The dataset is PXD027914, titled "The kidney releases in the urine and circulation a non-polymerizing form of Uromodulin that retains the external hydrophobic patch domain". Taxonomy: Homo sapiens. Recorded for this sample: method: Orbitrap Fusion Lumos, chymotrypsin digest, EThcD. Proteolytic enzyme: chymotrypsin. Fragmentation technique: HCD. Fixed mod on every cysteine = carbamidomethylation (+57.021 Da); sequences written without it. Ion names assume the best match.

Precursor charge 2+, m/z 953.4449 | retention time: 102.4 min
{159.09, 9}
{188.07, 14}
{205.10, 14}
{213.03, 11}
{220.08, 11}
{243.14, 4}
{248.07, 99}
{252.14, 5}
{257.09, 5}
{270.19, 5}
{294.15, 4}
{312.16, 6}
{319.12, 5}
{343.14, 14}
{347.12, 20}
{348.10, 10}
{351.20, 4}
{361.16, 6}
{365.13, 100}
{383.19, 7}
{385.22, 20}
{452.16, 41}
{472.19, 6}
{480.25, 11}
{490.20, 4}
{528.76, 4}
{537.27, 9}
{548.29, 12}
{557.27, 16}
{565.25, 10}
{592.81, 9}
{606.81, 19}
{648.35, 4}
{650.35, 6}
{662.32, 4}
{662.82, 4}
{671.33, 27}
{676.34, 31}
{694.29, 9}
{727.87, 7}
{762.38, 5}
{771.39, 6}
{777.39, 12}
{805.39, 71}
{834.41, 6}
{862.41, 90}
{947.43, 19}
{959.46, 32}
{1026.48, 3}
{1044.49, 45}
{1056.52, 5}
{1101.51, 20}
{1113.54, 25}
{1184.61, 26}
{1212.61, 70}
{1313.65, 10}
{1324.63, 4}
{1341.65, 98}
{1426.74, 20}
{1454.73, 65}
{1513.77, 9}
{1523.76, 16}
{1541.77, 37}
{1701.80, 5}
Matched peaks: 205.10: y1 +W, 365.13: y2 +C, 452.16: y3 +S, 565.25: y4 +I, 694.29: y5 +E, 947.43: y8 +PGV, 1044.49: y9 +P, 1101.51: y10 +G, 270.19: b2 +RL, 385.22: b3 +D, 548.29: b4 +Y, 676.34: b5 +Q, 805.39: b6 +E, 862.41: b7 +G, 959.46: b8 +P, 1056.52: b9 +P, 528.76: b9²⁺, 1113.54: b10 +G, 557.27: b10²⁺, 1212.61: b11 +V, 606.81: b11²⁺, 1341.65: b12 +E, 671.33: b12²⁺, 1454.73: b13 +I, 727.87: b13²⁺, 1541.77: b14 +S, 771.39: b14²⁺, 1701.80: b15 +C, 347.12: y2-H2O, 1026.48: y9-H2O, 1324.63: b12-NH3, 662.32: b12-H2O²⁺, 1523.76: b14-H2O, 762.38: b14-H2O²⁺, 648.35: a5, 777.39: a6, 834.41: a7, 1184.61: a11, 1313.65: a12, 1426.74: a13, 1513.77: a14, 220.08: internal SC-CO, 243.14: internal EI, 248.07: internal SC, 252.14: internal GPP, 343.14: internal ISC-H2O, 351.20: internal PPGV, 361.16: internal ISC, 383.19: internal PGVE, 480.25: internal PPGVE, 490.20: internal EISC, 159.09: immonium W, 662.82: b12-H2O²⁺+i
Putative peptide: RLDYQEGPPGVEISCW (99%)
Error: +1.3 ppm
Matched intensity: 93%
Cleavages seen: 14 of 15
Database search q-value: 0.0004
Protein: Inter-alpha-trypsin inhibitor heavy chain H4 (ITIH4, Q14624)
Measured neutral mass: 1904.875 Da
Termini: one end was not made by the enzyme
Order not shown by the fragments: R1-L2